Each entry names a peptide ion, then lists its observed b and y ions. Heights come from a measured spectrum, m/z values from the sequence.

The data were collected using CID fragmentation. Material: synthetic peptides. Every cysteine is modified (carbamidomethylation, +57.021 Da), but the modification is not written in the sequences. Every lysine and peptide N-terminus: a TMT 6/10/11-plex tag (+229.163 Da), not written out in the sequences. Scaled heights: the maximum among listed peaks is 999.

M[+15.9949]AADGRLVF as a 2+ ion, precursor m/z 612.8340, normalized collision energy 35
265.155 : 10 y2+
377.206 : 30 b1+
378.239 : 10 y3+
424.218 : 70 b6++
448.243 : 60 b2+
480.760 : 70 b7++
519.280 : 20 b3+
530.295 : 250 b8++
591.361 : 999 y5+
634.307 : 440 b4+
706.388 : 20 y6+
777.425 : 30 y7+
848.462 : 80 y8+

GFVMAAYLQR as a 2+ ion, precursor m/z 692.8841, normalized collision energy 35
287.192 : 170 b1+
303.178 : 40 y2+
416.262 : 60 y3+
434.260 : 440 b2+
476.258 : 10 y8++
533.328 : 440 b3+
579.325 : 150 y4+
650.362 : 200 y5+
664.369 : 480 b4+
721.399 : 320 y6+
735.406 : 440 b5+
806.443 : 999 b6+
852.440 : 589 y7+
951.508 : 440 y8+
969.507 : 799 b7+
1082.591 : 400 b8+
1098.576 : 200 y9+
1210.649 : 300 b9+

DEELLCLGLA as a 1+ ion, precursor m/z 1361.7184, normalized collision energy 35
474.240 : 80 b2+
603.282 : 290 b3+
716.366 : 380 b4+
829.450 : 629 b5+
989.481 : 689 b6+
1102.565 : 609 b7+
1159.587 : 999 b8+
1272.671 : 969 b9+

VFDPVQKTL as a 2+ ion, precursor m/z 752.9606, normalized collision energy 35
329.239 : 110 b1+
476.307 : 70 b2+
588.845 : 10 y8++
590.407 : 100 y3+
591.334 : 999 b3+
636.889 : 80 b7++
687.413 : 100 b8++
688.387 : 70 b4+
718.466 : 60 y4+
787.455 : 40 b5+
817.534 : 10 y5+
914.587 : 879 y6+
915.514 : 509 b6+
1029.614 : 80 y7+
1176.683 : 150 y8+

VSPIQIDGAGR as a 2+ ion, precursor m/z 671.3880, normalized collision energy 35
329.239 : 210 b1+
360.199 : 959 y4+
415.230 : 10 y8++
416.271 : 160 b2+
475.226 : 40 y5+
507.272 : 10 y10++
588.310 : 30 y6+
626.407 : 80 b4+
716.369 : 30 y7+
754.466 : 140 b5+
829.453 : 20 y8+
867.550 : 80 b6+
926.505 : 240 y9+
982.577 : 999 b7+
1013.537 : 400 y10+
1039.599 : 20 b8+
1110.636 : 40 b9+
1167.657 : 40 b10+

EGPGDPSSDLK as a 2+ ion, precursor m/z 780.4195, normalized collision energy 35
359.213 : 60 b1+
376.276 : 100 y1+
416.234 : 40 b2+
489.360 : 270 y2+
570.308 : 20 b4+
601.317 : 20 y10++
604.387 : 20 y3+
685.335 : 999 b5+
691.419 : 40 y4+
869.420 : 90 b7+
875.504 : 889 y6+
990.531 : 10 y7+
1071.479 : 160 b9+
1144.605 : 30 y9+
1184.563 : 30 b10+
1201.626 : 70 y10+

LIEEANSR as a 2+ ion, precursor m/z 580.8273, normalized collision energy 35
175.119 : 60 y1+
262.151 : 50 y2+
343.254 : 579 b1+
376.194 : 50 y3+
447.231 : 959 y4+
456.338 : 450 b2+
576.274 : 150 y5+
585.381 : 300 b3+
705.316 : 340 y6+
714.424 : 999 b4+
785.461 : 410 b5+
818.400 : 779 y7+
899.504 : 300 b6+
986.536 : 260 b7+

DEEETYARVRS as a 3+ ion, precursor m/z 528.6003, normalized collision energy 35
345.197 : 118 b1+
361.219 : 88 y3+
426.738 : 999 y7++
474.240 : 206 b2+
491.259 : 235 y8++
517.320 : 59 y4+
555.781 : 118 y9++
603.282 : 470 b3+
612.291 : 88 b8++
620.302 : 176 y10++
661.825 : 59 b9++
732.325 : 588 b4+
833.373 : 147 b5+

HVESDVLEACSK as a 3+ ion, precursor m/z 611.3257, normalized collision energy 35
312.173 : 80 y3++
347.691 : 60 y4++
376.276 : 300 y1+
399.203 : 80 b5++
412.213 : 60 y5++
448.737 : 300 b6++
463.308 : 440 y2+
466.298 : 10 b2+
468.755 : 70 y6++
505.279 : 270 b7++
569.801 : 999 b8++
575.802 : 450 y8++
595.340 : 30 b3+
605.319 : 50 b9++
623.338 : 500 y3+
683.840 : 160 y10++
685.335 : 280 b10++
694.376 : 240 y4+
728.851 : 290 b11++
797.399 : 40 b5+
823.418 : 100 y5+
896.468 : 250 b6+
936.502 : 20 y6+
1009.552 : 80 b7+
1138.594 : 50 b8+
1209.631 : 30 b9+

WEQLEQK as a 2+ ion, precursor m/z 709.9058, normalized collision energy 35
373.734 : 10 y4++
376.276 : 470 y1+
416.250 : 589 b1+
504.334 : 949 y2+
545.292 : 929 b2+
633.377 : 819 y3+
673.351 : 829 b3+
746.461 : 599 y4+
786.435 : 579 b4+
874.520 : 779 y5+
915.477 : 999 b5+
1003.562 : 979 y6+
1043.536 : 420 b6+

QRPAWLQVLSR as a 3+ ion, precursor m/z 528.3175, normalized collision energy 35
175.119 : 140 y1+
257.669 : 150 b2++
262.151 : 54 y2+
306.195 : 32 b3++
341.714 : 54 b4++
358.229 : 97 b1+
375.235 : 204 y3+
434.753 : 129 b5++
451.266 : 21 y7++
474.303 : 301 y4+
486.785 : 75 y8++
491.295 : 247 b6++
514.330 : 258 b2+
555.325 : 988 b7++
602.362 : 408 y5+
604.859 : 999 b8++
611.383 : 32 b3+
613.362 : 86 y10++
661.401 : 634 b9++
682.420 : 54 b4+
704.917 : 387 b10++
715.446 : 784 y6+
868.499 : 32 b5+
901.525 : 107 y7+
972.562 : 32 y8+
981.583 : 32 b6+
1069.615 : 161 y9+
1109.642 : 32 b7+
1208.710 : 11 b8+

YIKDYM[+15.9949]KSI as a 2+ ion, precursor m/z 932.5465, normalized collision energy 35
393.234 : 143 b1+
489.805 : 57 b4++
506.318 : 57 b2+
576.392 : 71 y3+
679.891 : 14 y7++
723.427 : 29 y4+
736.433 : 43 y8++
823.483 : 428 b7++
863.576 : 128 b3+
866.999 : 585 b8++
886.491 : 414 y5+
978.602 : 999 b4+
1001.518 : 57 y6+
1141.666 : 57 b5+
1288.701 : 29 b6+
1358.775 : 57 y7+
1471.859 : 43 y8+
1645.959 : 128 b7+